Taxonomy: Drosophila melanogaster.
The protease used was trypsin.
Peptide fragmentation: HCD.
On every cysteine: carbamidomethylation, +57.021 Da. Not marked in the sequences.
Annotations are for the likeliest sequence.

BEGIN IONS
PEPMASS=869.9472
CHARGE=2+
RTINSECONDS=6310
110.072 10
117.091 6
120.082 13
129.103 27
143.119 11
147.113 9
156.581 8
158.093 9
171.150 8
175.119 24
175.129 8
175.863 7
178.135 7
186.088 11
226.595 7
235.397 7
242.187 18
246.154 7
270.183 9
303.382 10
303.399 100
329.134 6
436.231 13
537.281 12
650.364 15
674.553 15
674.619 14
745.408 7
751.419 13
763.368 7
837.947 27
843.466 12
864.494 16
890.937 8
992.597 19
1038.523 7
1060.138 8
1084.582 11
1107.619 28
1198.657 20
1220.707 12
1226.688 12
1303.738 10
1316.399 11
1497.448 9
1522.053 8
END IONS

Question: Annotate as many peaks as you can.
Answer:
175.119	y1
436.231	y3
537.281	y4
650.364	y5
751.419	y6
864.494	y7
992.597	y8
1107.619	y9
1220.707	y10
186.088	b2
1303.738	y11-CH4SO
158.093	a2
837.947	precursor-CH4SO++
120.082	imm(F)

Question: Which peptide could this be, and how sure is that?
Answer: NAGEM(+15.99)IDKLTLTFNR - 99%